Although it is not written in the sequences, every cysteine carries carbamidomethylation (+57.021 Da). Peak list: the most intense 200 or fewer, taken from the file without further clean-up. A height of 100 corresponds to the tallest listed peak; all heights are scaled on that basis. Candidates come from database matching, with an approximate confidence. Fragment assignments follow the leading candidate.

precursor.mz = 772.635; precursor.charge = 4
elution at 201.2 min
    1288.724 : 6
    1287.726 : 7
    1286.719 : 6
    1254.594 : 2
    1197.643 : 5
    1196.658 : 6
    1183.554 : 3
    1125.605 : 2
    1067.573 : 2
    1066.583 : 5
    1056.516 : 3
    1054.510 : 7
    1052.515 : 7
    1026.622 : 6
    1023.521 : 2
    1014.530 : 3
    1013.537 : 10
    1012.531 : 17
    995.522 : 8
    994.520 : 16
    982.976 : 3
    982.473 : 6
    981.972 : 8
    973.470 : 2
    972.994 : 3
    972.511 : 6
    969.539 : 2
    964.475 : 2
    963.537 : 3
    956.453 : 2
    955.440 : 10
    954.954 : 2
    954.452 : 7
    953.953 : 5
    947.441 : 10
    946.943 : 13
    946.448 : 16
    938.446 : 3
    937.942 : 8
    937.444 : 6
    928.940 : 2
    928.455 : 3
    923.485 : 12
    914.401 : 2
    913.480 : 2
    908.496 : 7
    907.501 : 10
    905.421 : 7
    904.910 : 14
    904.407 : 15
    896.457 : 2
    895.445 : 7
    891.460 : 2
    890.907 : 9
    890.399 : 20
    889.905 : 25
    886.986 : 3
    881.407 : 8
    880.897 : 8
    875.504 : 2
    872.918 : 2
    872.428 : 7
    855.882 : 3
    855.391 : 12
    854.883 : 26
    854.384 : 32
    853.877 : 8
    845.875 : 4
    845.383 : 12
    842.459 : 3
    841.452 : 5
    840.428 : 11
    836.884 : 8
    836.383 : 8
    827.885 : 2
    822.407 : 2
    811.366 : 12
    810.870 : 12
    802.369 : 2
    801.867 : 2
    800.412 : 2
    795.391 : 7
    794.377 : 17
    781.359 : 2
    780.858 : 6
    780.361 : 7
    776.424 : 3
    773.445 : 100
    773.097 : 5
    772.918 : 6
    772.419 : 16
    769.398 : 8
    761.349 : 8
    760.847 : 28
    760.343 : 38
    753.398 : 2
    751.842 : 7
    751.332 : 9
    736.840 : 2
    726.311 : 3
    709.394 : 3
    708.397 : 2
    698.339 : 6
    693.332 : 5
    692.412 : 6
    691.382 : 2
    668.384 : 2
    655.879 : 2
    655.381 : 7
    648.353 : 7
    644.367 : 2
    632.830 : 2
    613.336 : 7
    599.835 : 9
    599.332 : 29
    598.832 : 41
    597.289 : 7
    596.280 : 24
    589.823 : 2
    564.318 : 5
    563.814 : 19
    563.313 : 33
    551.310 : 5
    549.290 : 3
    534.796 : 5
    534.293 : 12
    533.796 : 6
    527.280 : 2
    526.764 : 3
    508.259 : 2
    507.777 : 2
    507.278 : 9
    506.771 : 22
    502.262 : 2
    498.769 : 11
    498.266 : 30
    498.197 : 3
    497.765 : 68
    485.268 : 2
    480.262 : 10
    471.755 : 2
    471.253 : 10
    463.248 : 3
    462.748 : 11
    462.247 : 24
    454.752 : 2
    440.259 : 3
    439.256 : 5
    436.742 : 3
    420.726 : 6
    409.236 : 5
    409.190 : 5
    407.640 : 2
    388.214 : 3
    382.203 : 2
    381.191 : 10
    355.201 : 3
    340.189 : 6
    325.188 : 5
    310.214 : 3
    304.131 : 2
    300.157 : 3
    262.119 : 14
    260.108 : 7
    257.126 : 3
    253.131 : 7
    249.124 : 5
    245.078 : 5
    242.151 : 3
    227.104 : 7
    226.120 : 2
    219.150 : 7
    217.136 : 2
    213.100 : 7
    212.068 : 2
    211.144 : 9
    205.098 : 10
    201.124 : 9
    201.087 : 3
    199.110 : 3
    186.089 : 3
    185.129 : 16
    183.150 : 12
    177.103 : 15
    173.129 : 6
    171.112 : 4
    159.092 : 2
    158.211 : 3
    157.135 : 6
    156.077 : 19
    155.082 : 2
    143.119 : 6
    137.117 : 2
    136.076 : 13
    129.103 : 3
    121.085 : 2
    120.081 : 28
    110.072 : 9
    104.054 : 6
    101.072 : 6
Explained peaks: imm. Q = 101.07, imm. H = 110.07, y1 = 156.08, a2 = 183.15, b2 = 211.14, y2 = 213.10, int(TPT) = 300.16, b5 = 527.28, y6 = 596.28, y6 iso1 = 597.29, y15-18^2 = 751.33, y15^2 = 760.34, y15^2 iso1 = 760.85, y15^2 iso2 = 761.35, y8 = 794.38, y16-18^2 = 801.87, y16-18^2 iso1 = 802.37, y16^2 = 810.87, y16^2 iso1 = 811.37, y17-18^2 = 845.38, y17^2 = 854.38, y17^2 iso1 = 854.88, y17^2 iso2 = 855.39, y18-18^2 = 880.90, y18-18^2 iso1 = 881.41, y18^2 = 889.91, y18^2 iso1 = 890.40, y18^2 iso2 = 890.91, b9-18 = 923.49, y19-18^2 = 937.44, y19-18^2 iso1 = 937.94, y19-18^2 iso2 = 938.45, y19^2 = 946.45, y19^2 iso1 = 946.94, y19^2 iso2 = 947.44, y20^2 = 981.97, y20^2 iso1 = 982.47, y20^2 iso2 = 982.98, b10-18 = 994.52, b10-18 iso1 = 995.52, b10 = 1012.53, b10 iso1 = 1013.54, b11 = 1125.61, b12 = 1196.66
Match: PITQSELATALALASTPESSSHTPTPGTQGH
How sure: very likely
Modified residues: none; Calculated mass: 3086.5156 Da; Explained intensity: 32%; Cleavages seen: 13 of 30; Taxon: Homo sapiens; Residues whose order the peaks leave open: P1-I2, T3-S5, E6-A10, P17-T23, P24-T25, P26-Q29

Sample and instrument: The sample was obtained from Homo sapiens. Acquired with HCD fragmentation.